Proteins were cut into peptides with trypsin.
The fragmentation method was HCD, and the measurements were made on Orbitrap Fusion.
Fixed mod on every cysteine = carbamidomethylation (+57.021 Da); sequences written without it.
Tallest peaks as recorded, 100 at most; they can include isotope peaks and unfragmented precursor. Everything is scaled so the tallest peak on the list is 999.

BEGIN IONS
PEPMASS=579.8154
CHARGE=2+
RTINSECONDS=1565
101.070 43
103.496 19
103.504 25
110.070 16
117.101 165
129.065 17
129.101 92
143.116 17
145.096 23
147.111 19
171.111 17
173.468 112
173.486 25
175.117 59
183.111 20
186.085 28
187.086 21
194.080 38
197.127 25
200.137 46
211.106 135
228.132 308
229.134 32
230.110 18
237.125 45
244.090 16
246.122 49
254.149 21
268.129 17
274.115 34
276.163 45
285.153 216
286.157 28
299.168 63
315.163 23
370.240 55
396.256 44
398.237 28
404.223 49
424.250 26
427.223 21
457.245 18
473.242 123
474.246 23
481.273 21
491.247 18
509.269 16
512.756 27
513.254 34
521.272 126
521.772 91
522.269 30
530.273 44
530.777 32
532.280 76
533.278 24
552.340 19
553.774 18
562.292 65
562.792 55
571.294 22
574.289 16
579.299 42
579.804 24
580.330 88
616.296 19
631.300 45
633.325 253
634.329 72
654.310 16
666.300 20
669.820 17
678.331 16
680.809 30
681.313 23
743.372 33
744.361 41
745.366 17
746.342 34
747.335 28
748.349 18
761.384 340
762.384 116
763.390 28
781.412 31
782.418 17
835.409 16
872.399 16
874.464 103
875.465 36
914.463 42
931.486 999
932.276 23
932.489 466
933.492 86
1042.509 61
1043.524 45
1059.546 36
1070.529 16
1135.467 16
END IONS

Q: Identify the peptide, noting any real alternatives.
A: VQGLQTQQTR
Confidence in the match: high

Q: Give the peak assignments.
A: 931.486 y8; 932.489 y8 isotope; 761.384 y6; 228.132 b2; 633.325 y5; 285.153 b3; 211.106 b2-NH3; 521.272 y9-H2O^2; 762.384 y6 isotope; 874.464 y7; 521.772 y9-H2O^2 isotope; 933.492 y8 2nd isotope; 532.280 y4; 634.329 y5 isotope; 299.168 QGL internal; 1042.509 y9-NH3; 175.117 y1; 370.240 a4; 404.223 y3; 200.137 a2; 276.163 y2; 530.273 y9^2; 101.070 imm Q; 914.463 y8-NH3; 744.361 y6-NH3; 1059.546 y9; 875.465 y7 isotope; 743.372 y6-H2O; 229.134 b2 isotope; 530.777 y9^2 isotope; 398.237 b4; 763.390 y6 2nd isotope; 186.085 QG internal; 286.157 b3 isotope; 533.278 y4 isotope; 571.294 parent-NH3^2; 427.223 QGLQ internal; 616.296 y5-NH3; 457.245 y8-H2O^2; 230.110 QT internal; 143.116 GL-CO internal; 745.366 y6-NH3 isotope; 268.129 b3-NH3; 171.111 GL internal; 509.269 b5-NH3

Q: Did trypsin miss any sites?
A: The peptide contains none.

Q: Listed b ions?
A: b2, b3 and b4.

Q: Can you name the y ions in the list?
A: y1, y2, y3, y4, y5, y6, y7, y8 and y9.